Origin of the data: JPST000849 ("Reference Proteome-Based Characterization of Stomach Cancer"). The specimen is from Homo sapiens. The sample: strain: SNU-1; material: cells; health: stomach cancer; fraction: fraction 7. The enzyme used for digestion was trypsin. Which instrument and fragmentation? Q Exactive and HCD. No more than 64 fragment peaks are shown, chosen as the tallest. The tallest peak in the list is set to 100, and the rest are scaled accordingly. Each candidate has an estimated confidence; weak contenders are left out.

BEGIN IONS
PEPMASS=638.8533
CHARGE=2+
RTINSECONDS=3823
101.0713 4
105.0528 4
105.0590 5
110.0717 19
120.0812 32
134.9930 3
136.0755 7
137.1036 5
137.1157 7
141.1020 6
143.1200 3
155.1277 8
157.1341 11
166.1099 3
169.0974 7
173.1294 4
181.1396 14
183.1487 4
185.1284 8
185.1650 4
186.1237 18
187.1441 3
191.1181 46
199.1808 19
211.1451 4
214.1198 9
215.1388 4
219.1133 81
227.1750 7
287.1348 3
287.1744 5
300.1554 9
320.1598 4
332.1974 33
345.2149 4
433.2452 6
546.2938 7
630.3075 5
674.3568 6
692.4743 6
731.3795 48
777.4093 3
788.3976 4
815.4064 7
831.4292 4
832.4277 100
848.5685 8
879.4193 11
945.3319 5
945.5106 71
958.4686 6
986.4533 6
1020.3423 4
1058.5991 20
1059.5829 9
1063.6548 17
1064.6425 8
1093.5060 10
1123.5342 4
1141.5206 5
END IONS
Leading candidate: AFIITGQTYTR(+6)
P(correct): 0.99
PTMs: a heavy SILAC label on R11
Molecular formula: C52[13C]6H91N15O17
Theoretical neutral mass: 1275.6919 Da
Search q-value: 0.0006
Protein match: Adenylosuccinate lyase (ADSL, P30566)
Order not shown by the fragments: A1-F2, T8-T10
Assignments: 101.07 immonium Q; 120.08 immonium F; 136.08 immonium Y; 181.14 y1; 187.14 int. IT-CO; 191.12 a2; 199.18 int. II-CO; 215.14 int. IT; 219.11 b2; 227.18 int. II; 287.13 int. TGQ; 332.20 b3; 546.29 y4; 674.36 y5; 731.38 y6; 815.41 y7-NH3; 832.43 y7; 945.51 y8; 1058.60 y9